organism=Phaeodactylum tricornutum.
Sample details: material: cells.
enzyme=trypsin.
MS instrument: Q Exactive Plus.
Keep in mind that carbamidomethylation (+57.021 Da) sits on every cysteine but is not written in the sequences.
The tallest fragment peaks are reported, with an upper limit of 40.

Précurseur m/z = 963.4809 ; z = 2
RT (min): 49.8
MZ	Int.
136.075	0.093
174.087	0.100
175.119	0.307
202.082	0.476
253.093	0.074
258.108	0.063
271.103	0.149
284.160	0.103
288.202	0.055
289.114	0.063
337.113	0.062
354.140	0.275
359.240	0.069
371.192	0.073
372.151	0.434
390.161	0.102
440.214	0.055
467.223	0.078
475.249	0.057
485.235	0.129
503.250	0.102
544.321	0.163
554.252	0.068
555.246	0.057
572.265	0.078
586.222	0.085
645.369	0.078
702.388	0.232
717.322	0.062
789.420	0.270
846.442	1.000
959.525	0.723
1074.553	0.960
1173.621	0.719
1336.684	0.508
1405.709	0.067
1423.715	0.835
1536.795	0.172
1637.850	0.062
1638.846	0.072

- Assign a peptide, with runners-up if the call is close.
  #1 NSSTLSYVDLGSGTGGAAIR (prob. 99%)

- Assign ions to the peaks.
  y1 (175.119); y2 (288.202); y3 (359.240); y6 (544.321); y7 (645.369); y8 (702.388); y9 (789.420); y10 (846.442); y11 (959.525); y12 (1074.553); y13 (1173.621); y14 (1336.684); y15 (1423.715); y16 (1536.795); y17 (1637.850); b2 (202.082); b3 (289.114); b4 (390.161); b5 (503.250); y15-H2O (1405.709); b3-H2O (271.103); b4-H2O (372.151); b5-H2O (485.235); b6-H2O (572.265); a2 (174.087); a5 (475.249); immonium Y (136.075); y17 iso1 (1638.846)

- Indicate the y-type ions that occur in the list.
  y1, y2, y3, y6, y7, y8, y9, y10, y11, y12, y13, y14, y15, y16 and y17.